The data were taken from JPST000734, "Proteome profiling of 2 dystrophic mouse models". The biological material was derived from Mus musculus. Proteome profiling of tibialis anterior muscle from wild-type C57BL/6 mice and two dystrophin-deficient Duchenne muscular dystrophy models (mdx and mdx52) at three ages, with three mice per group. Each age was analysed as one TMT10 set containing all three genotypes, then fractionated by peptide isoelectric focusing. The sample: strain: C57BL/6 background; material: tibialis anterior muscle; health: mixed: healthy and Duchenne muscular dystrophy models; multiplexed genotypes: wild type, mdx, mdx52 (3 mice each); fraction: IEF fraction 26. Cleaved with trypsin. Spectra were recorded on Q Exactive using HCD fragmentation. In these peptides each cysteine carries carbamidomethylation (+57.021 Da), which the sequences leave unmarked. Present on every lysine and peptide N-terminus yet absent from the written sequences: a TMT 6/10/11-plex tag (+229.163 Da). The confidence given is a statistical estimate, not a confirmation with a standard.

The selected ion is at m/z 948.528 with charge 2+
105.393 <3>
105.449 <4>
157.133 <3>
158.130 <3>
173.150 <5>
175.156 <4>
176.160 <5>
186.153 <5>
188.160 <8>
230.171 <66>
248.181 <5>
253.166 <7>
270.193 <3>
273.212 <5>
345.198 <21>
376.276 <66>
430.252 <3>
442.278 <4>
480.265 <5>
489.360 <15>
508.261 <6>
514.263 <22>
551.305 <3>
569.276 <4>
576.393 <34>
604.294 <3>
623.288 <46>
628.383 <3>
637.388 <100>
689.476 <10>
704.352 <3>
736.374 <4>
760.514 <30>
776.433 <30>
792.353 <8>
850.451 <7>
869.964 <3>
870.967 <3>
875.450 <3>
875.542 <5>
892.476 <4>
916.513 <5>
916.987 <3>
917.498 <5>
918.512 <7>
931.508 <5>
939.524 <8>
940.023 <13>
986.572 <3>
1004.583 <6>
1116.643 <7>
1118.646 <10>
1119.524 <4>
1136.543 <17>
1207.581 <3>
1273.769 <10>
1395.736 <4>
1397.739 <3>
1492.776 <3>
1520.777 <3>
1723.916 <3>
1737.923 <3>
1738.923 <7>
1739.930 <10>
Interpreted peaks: [(376.276, "y1"), (489.360, "y2"), (576.393, "y3"), (689.476, "y4"), (760.514, "y5"), (875.542, "y6"), (1004.583, "y7"), (1273.769, "y9"), (637.388, "y9 2+"), (776.433, "y11 2+"), (345.198, "b1"), (508.261, "b2"), (623.288, "b3"), (736.374, "b4"), (892.476, "b5"), (1136.543, "b7"), (1207.581, "b8"), (604.294, "b8 2+"), (704.352, "b10 2+"), (1520.777, "b11"), (986.572, "y7-H2O"), (628.383, "y9-H2O 2+"), (875.450, "b5-NH3"), (1119.524, "b7-NH3"), (480.265, "a2"), (939.524, "precursor-H2O 2+"), (940.023, "precursor-NH3 2+"), (270.193, "int. LR"), (514.263, "int. DLRE"), (230.171, "cleaved tag")]
Proposed sequence: DYDLREDAISIK
Estimated probability: 99%
Other possibilities: nothing close
Formula: C78[13C]8H140N18[15N]2O27 | Calculated monoisotopic mass: 1895.0406 Da | Matched intensity: 77% | Backbone bonds with an ion: 11 of 11 | Source protein: Nebulin (Neb, A0A571BF58) | Residues: 3979-3990 | Taxon: Mus musculus | Neutral mass: 1895.041 Da | Order taken from the database: none